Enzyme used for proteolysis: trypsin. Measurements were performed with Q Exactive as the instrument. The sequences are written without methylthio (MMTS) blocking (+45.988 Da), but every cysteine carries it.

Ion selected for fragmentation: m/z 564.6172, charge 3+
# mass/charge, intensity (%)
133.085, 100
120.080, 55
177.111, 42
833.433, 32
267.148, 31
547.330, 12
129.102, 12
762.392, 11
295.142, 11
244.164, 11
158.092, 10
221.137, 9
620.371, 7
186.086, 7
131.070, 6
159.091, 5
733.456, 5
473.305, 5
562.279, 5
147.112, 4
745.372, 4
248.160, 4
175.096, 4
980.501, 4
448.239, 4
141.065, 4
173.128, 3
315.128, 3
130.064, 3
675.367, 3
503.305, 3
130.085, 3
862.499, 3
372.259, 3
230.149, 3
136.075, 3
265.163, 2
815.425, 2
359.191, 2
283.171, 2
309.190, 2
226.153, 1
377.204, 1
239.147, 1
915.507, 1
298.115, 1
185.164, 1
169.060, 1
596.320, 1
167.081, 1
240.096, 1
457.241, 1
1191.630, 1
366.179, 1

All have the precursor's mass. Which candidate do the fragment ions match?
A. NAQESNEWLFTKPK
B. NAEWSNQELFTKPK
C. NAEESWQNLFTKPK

B, peptide NAEWSNQELFTKPK.

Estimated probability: 99%
Peaks accounted for: 147.112 = y1, 244.164 = y2, 372.259 = y3, 473.305 = y4, 620.371 = y5, 733.456 = y6, 862.499 = y7, 1191.630 = y10, 596.320 = y10²⁺, 186.086 = b2, 315.128 = b3, 129.102 = y1-H2O, 130.085 = y1-NH3, 226.153 = y2-H2O, 745.372 = y12-NH3²⁺, 169.060 = b2-NH3, 158.092 = a2, 120.080 = imm(F), 159.091 = imm(W)
Another precursor seems to contribute: FFASLNAETK [z=2] - 248.160 = y2, 295.142 = b2, 366.179 = b3, 377.204 = y3, 448.239 = y4, 562.279 = y5, 675.367 = y6, 762.392 = y7, 833.433 = y8, 980.501 = y9